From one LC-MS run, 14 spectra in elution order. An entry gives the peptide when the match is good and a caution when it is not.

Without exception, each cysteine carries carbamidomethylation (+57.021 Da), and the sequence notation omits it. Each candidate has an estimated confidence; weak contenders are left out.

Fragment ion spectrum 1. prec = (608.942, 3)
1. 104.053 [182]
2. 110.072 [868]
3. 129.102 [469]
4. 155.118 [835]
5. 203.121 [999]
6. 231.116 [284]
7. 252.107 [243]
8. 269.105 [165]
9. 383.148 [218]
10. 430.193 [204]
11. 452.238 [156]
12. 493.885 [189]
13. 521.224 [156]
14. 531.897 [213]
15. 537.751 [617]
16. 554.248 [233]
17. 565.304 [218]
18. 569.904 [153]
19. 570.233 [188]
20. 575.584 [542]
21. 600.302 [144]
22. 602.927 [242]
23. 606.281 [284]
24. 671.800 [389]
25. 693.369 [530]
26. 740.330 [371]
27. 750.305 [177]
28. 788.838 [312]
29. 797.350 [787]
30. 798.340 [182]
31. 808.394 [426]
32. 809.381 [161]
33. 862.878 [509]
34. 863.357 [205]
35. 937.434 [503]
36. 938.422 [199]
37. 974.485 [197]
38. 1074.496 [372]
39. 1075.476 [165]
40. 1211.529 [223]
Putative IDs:
#1 VMNHMHHEDQQVRY via the M+1 peak, secure
Residues whose order the peaks leave open: Q11-Y14
Marked peaks:
imm M 104.053
imm H 110.072
a2 203.121
b2 231.116
int. NH 252.107
int. HM 269.105
int. MNH 383.148
y8++ 537.751
y4 565.304
y13+++ 575.584
parent-NH3+++ 602.927
y9++ 606.281
y10++ 671.800
y5 693.369
y11++ 740.330
y12-NH3++ 788.838
y12++ 797.350
y6 808.394
y13++ 862.878
y7 937.434
y8 1074.496

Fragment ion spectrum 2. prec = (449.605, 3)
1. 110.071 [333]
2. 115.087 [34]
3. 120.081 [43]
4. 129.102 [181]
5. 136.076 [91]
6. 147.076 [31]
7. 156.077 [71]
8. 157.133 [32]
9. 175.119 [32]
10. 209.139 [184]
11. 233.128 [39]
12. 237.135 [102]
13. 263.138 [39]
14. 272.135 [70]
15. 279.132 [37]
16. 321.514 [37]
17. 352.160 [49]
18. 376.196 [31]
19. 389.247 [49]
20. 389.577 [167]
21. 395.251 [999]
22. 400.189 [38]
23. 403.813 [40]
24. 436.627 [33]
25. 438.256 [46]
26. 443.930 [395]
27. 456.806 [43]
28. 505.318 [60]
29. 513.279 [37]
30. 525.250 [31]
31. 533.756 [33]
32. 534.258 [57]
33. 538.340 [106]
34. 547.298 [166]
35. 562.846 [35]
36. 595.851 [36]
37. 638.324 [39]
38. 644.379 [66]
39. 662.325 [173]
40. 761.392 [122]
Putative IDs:
#1 RDQIIRVKRY, probable
Residues whose order the peaks leave open: I5-K8, R9-Y10
Marked peaks:
imm Y 136.076
b2 272.135
b3 400.189
parent-NH3+++ 443.930
b8++ 505.318
b4 513.279
y8++ 538.340
y9++ 595.851

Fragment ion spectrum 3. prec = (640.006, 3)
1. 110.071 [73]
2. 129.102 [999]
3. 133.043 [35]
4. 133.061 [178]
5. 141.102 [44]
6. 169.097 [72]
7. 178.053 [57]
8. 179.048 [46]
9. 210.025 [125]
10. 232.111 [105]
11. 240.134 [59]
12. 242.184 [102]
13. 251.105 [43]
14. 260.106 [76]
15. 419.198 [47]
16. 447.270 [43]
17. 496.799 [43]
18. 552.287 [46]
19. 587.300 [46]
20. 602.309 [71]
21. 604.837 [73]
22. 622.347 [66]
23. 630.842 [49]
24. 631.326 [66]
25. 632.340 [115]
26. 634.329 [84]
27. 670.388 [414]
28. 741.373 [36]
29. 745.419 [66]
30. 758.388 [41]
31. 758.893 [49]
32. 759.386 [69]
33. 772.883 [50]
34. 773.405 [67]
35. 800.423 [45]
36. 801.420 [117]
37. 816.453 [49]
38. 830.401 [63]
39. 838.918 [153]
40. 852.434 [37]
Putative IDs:
#1 IKCVEQKTDALGKQSVN, secure
Residues whose order the peaks leave open: V4-Q6, K7-D9, G12-Q14, S15-V16
Marked peaks:
imm C(cam) 133.043
y1 133.061
b2 242.184
b10++ 587.300
y16+++ 602.309
y6 632.340
parent-NH3+++ 634.329
b6-NH3 741.373
y7 745.419
b6 758.388
y14++ 758.893
b14++ 800.423
y8 816.453
y15-NH3++ 830.401
y15++ 838.918

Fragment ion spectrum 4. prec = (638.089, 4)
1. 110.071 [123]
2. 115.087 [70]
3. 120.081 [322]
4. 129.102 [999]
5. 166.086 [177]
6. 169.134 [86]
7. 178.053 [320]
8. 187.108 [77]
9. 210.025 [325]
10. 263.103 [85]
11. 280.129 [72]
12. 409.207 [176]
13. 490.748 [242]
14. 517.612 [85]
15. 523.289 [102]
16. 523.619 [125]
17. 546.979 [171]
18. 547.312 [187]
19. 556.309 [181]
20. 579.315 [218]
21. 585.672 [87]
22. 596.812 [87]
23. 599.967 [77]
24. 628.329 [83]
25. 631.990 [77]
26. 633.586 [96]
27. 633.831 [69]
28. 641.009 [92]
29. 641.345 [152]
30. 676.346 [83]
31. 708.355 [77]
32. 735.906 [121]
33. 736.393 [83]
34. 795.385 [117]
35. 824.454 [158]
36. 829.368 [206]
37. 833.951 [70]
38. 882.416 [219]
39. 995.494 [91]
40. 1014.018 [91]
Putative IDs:
#1 TKDKSVAEKNKGPSPVSSEGIKDF via the M+1 peak, probable
Residues whose order the peaks leave open: T1-S14, K22-D23
Marked peaks:
imm F 120.081
y1 166.086
y2-H2O 263.103
y3 409.207
b15+++ 523.289
b15+++ isotope 523.619
b16+++ 556.309
y5 579.315
parent-NH3++++ 633.586
b20+++ 676.346
y6 708.355
b14++ 735.906
y7 795.385
b16++ 833.951
y8 882.416
b20++ 1014.018

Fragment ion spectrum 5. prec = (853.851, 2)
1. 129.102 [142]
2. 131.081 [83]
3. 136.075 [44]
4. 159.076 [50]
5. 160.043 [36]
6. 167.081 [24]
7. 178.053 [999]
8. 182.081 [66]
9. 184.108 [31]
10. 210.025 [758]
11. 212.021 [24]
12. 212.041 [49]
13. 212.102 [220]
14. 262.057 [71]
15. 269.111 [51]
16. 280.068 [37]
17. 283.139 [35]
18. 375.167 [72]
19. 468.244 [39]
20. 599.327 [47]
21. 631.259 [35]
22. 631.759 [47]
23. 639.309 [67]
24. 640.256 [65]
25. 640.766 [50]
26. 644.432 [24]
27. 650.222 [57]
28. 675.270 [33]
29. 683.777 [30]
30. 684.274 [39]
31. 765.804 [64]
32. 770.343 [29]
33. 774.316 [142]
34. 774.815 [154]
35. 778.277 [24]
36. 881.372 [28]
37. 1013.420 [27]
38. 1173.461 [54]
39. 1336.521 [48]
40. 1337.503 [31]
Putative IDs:
#1 SAPNYCDQMGNKASY via the M+1 peak, secure
Residues whose order the peaks leave open: S1-A2, P3-N4, D7-Q8, G10-N11
Marked peaks:
a2 131.081
imm Y 136.075
b2 159.076
y1 182.081
y2 269.111
int. APN 283.139
int. PNY 375.167
y4 468.244
y6 639.309
int. PNYCD 650.222
b12-NH3++ 675.270
b12++ 683.777
b12++ isotope 684.274
y13-NH3++ 765.804
y7 770.343
y13++ 774.316
y13++ isotope 774.815
int. PNYCDQ 778.277
y8-NH3 881.372
y9 1013.420
y10 1173.461
y11 1336.521

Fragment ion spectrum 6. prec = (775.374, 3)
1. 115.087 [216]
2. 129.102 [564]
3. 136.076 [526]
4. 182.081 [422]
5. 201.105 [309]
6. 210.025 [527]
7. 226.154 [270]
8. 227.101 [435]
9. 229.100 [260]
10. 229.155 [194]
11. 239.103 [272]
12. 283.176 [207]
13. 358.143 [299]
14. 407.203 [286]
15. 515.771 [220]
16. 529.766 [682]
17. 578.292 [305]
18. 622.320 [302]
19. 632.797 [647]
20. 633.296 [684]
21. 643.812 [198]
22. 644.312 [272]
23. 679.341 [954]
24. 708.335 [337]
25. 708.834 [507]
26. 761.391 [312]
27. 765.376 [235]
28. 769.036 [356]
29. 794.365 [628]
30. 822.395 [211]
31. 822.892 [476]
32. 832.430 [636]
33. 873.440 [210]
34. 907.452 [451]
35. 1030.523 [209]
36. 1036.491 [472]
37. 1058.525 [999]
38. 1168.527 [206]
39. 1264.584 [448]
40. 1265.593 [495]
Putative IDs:
#1 YSRPKEAPEPMELDGPKGTGY via the M+2 peak, secure
Residues whose order the peaks leave open: Y1-R3, P4-E6, P8-E9, P16-T19
Marked peaks:
imm Y 136.076
y1 182.081
int. PM-CO 201.105
int. PK 226.154
int. PE 227.101
int. PM 229.100
y2 239.103
int. GPK 283.176
int. EPM 358.143
b3 407.203
b9++ 529.766
b10++ 578.292
y6 622.320
y12++ 632.797
y12++ isotope 633.296
b11++ 643.812
b11++ isotope 644.312
y7 679.341
b12++ 708.335
b12++ isotope 708.834
b6 761.391
parent-NH3+++ 769.036
y8 794.365
b14++ 822.395
b14++ isotope 822.892
b7 832.430
y9 907.452
a9 1030.523
y10 1036.491
b9 1058.525
y12 1264.584
y12 isotope 1265.593

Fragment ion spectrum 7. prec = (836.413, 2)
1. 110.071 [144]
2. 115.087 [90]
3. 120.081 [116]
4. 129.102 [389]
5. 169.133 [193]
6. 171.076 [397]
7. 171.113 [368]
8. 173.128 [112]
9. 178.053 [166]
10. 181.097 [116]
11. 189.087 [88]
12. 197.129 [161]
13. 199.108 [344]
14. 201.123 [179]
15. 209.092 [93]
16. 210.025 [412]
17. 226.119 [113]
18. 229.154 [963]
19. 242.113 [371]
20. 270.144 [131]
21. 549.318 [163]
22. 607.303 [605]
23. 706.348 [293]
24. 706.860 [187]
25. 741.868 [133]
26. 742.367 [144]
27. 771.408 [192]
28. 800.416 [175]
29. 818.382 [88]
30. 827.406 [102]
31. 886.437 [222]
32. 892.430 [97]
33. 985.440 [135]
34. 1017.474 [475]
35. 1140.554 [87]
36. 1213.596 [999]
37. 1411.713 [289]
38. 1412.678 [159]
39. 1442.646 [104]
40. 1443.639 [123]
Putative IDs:
#1 STAPTPVMDNSRNAPL via the M+1 peak, probable
Residues whose order the peaks leave open: S1-T2, P4-T5, P6-V7, N10-A14, P15-L16
Marked peaks:
int. PV-CO 169.133
b2-H2O 171.076
int. PT-CO 171.113
int. PT-H2O 181.097
b2 189.087
int. PV 197.129
int. PT 199.108
y2 229.154
b3-H2O 242.113
int. TAP 270.144
y11++ 607.303
y13++ 706.348
y14++ 741.868
y14++ isotope 742.367
y7 771.408
parent-NH3++ 827.406
y8 886.437
y9 1017.474
y11 1213.596
y13 1411.713
b14 1442.646
b14 isotope 1443.639

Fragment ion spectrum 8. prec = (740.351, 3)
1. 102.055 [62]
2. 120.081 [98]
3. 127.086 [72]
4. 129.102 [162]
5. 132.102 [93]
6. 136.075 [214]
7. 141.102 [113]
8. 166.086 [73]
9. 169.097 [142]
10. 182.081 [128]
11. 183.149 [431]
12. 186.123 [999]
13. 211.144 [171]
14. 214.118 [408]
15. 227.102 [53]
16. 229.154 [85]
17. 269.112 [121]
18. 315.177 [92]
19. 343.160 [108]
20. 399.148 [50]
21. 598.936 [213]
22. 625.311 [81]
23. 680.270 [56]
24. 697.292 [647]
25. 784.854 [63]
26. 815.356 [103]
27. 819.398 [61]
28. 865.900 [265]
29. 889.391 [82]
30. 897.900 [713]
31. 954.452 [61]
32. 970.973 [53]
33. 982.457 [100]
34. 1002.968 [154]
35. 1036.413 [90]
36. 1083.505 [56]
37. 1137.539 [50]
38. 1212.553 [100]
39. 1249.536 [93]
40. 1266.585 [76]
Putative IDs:
#1 NVPIPEGDEEGNM(+15.99)ELRQKF via the M+1 peak, probable
Residues whose order the peaks leave open: N1-V2, P3-I4, P5-E6, G7-K18
Marked peaks:
imm E 102.055
imm F 120.081
y1 166.086
int. PI-CO 183.149
a2 186.123
int. PI 211.144
b2 214.118
int. PE 227.102
int. PEGD 399.148
y13++ 784.854
y15-CH4SO++ 865.900
y15-NH3++ 889.391
y15++ 897.900
y17-CH4SO++ 970.973
y17++ 1002.968

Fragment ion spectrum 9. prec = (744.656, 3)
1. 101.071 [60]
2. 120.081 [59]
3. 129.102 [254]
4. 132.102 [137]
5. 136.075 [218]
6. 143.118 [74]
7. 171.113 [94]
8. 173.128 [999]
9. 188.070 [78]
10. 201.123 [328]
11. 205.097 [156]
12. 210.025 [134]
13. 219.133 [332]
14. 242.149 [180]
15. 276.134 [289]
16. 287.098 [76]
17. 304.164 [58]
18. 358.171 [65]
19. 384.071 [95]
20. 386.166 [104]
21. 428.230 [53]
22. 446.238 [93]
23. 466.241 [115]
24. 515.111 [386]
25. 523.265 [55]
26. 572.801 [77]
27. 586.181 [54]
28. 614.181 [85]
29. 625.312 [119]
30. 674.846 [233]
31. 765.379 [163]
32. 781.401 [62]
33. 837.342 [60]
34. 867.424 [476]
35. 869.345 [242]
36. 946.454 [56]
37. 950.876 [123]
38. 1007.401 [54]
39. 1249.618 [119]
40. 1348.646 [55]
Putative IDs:
#1 CTKPESERM(+15.99)PCTEDYLSL, uncertain
Marked peaks:
y1 132.102
imm Y 136.075
y2-H2O 201.123
y2 219.133
b14++ 869.345
b15++ 950.876

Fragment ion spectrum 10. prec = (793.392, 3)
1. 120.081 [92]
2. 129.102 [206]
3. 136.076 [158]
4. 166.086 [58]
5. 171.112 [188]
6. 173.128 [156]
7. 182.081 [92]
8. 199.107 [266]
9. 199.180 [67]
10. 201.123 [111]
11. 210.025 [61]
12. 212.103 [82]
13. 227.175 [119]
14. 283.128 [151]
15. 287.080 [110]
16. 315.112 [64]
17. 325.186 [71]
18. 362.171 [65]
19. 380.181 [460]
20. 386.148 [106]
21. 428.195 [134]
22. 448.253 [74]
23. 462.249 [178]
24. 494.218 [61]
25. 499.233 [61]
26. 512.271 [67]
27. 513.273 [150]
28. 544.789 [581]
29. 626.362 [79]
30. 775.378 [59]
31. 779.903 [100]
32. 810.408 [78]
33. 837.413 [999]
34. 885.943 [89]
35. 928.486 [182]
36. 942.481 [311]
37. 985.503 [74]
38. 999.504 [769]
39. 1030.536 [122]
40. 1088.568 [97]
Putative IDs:
#1 LAQERARAAEIGYEDPINPTY via the M+1 peak, favoured
#2 LAQERARAAEIGYEDPIN(+0.98)PTY, outside chance
The extra dalton could be deamidation or an isotope peak.
Marked peaks, taking the likeliest candidate:
imm Y 136.076
int. IG 171.112
y1 182.081
int. PT 199.107
int. NP 212.103
y2 283.128
int. PIN 325.186
y3-H2O 362.171
y3 380.181
y4 494.218
b14++ 779.903
b15++ 837.413
b16++ 885.943
b17++ 942.481
b18++ 999.504

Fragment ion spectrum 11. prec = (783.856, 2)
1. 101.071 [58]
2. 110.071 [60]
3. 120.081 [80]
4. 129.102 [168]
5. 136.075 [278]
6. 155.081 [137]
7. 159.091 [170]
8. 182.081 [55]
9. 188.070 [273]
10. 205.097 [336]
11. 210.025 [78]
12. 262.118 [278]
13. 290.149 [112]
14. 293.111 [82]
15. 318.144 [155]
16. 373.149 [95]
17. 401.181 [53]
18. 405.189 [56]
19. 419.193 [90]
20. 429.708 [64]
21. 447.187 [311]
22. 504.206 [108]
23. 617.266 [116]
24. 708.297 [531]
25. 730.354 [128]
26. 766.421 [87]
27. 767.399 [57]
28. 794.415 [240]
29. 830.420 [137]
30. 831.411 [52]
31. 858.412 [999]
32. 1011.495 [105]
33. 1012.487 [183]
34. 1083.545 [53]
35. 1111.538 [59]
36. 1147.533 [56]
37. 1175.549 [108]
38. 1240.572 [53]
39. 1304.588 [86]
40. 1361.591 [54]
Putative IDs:
#1 M(+15.99)TRPDLQPGYEGW via the M+1 peak, secure
Residues whose order the peaks leave open: M1-R3, P4-D5, P8-G9
Marked peaks:
imm Q 101.071
imm Y 136.075
int. PG 155.081
imm W 159.091
y1 205.097
y2 262.118
int. YE 293.111
int. PGY 318.144
y3-H2O 373.149
b3 405.189
b7++ 429.708
int. PGYE 447.187
int. PGYEG 504.206
b5 617.266
y6 708.297
b6 730.354
b7-CH4SO 794.415
a7 830.420
b7 858.412
b9 1012.487
b10 1175.549
b11 1304.588

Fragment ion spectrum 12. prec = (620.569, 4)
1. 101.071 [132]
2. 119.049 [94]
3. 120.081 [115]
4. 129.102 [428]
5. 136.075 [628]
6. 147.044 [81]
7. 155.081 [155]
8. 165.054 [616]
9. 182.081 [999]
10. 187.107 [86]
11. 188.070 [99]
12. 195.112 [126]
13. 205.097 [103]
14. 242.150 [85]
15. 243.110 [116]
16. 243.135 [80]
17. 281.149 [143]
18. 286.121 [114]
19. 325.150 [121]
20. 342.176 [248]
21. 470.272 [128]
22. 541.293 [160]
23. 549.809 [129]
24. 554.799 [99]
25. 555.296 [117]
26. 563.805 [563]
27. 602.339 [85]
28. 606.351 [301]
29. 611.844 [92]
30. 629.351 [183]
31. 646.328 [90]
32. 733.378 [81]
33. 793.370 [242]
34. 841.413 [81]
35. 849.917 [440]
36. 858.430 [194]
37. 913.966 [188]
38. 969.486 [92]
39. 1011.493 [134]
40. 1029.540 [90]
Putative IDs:
#1 KANGVLNTEDREEEIKQIEVY via the M+2 peak, probable
Residues whose order the peaks leave open: K1-V5, L6-E14, Q17-E19
Marked peaks:
imm Q 101.071
imm Y 136.075
y1 182.081
int. ANG 243.110
y2 281.149
int. ANGV 342.176
b5 470.272
b14++ 793.370
b15++ 849.917
b16++ 913.966
b17-NH3++ 969.486

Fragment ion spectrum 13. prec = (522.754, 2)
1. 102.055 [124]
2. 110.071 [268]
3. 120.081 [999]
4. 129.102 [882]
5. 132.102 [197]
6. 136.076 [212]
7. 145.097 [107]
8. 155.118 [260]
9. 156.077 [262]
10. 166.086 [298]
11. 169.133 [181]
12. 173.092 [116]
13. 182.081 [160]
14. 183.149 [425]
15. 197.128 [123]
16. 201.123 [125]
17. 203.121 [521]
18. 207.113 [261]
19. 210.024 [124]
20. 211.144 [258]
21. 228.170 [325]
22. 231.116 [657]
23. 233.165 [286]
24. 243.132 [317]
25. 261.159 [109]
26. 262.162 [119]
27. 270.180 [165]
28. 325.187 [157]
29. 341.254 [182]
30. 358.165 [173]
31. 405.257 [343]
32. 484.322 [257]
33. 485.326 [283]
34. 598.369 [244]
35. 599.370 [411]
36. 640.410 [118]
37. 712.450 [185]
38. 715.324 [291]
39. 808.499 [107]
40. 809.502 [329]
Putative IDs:
#1 VMVPMMSLH, uncertain
Marked peaks:
imm H 110.071
y1 156.077
a2 203.121
b2 231.116
y6++ 358.165
y6 715.324

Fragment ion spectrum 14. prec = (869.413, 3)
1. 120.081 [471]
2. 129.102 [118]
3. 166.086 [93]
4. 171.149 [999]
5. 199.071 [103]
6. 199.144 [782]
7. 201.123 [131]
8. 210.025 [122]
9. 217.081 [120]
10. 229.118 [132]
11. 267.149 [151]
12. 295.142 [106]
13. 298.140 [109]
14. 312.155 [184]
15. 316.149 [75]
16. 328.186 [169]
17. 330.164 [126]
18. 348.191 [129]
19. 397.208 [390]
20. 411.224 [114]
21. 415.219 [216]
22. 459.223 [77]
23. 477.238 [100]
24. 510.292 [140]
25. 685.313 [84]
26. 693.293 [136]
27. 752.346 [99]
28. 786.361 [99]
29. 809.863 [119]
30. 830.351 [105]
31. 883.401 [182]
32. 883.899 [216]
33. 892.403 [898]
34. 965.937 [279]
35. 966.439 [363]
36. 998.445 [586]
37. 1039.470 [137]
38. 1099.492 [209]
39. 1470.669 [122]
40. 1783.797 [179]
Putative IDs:
#1 VVESIFFPSEGSNLTPAHHFQDF via the M+1 peak, secure
Residues whose order the peaks leave open: P8-E10, G11-L14, P16-A17, H19-D22
Marked peaks:
imm F 120.081
y1 166.086
a2 171.149
int. ES-H2O 199.071
b2 199.144
int. SI 201.123
int. ES 217.081
int. VE 229.118
int. FF-CO 267.149
int. FF 295.142
int. VES-H2O 298.140
int. ESI-H2O 312.155
int. VES 316.149
b3 328.186
int. ESI 330.164
int. SIF 348.191
b4-H2O 397.208
b4 415.219
b5-H2O 510.292
y5 693.293
y6 830.351
y16++ 892.403
y17++ 965.937
y17++ isotope 966.439
y8 998.445
y18++ 1039.470
y9 1099.492
y13 1470.669
y16 1783.797

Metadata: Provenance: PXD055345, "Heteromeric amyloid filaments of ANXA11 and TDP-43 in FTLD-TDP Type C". Taxonomy: Homo sapiens. The sample: material: prefrontal cortex, sarkosyl-insoluble filament extract; clinical group: FTLD-TDP type C; extract: sarkosyl-insoluble, chymotrypsin digest; fraction: 2. Digest: chymotrypsin. The instrument was Q Exactive Plus, and the fragmentation method was HCD.